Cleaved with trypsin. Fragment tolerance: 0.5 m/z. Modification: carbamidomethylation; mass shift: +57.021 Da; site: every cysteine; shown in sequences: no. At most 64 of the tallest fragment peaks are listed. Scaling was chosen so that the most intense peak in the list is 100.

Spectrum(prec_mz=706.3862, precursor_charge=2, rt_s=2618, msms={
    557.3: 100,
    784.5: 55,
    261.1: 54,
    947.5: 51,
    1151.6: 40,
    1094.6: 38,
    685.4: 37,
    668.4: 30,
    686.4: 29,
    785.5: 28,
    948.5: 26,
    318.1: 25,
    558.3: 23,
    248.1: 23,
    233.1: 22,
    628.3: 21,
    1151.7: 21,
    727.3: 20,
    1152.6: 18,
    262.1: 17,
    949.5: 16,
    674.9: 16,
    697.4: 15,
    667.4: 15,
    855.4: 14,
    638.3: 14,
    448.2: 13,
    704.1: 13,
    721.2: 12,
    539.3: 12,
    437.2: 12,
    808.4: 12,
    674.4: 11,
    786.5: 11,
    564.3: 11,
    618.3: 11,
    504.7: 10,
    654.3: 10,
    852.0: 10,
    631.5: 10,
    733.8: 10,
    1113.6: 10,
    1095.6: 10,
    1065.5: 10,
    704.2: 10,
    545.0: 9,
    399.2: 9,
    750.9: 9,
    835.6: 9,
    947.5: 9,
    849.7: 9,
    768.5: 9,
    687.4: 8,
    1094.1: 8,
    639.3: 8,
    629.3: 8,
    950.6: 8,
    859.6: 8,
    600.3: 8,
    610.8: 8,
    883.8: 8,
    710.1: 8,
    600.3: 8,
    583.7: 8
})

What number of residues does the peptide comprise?
12 residues long.

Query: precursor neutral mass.
1410.758 Da, from (m/z − 1.00728) × 2.

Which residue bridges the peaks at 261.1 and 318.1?
Observed difference: 57.0. Matching residue: glycine (G). Residue mass: 57.0.

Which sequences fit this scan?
{"M[Oxidation]LGFYVQPLVTK": "near certain, 99%"}

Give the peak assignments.
233.1 a(2); 248.1 y(2); 261.1 b(2); 318.1 b(3); 437.2 a(4); 557.3 y(5); 558.3 y(5) 13C; 600.3 a(5); 628.3 b(5); 629.3 b(5) 13C; 667.4 y(6)-H2O; 668.4 y(6)-NH3; 685.4 y(6); 697.4 p-H2O^2+; 727.3 b(6); 784.5 y(7); 785.5 y(7) 13C; 855.4 b(7); 947.5 y(8); 948.5 y(8) 13C; 1065.5 b(9); 1094.6 y(9); 1095.6 y(9) 13C; 1151.6 y(10)

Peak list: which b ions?
b2, b3, b5, b6, b7 and b9.

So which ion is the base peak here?
mz=557.3; ion=y(5); description=the last 5 residues (PLVTK), charge 1+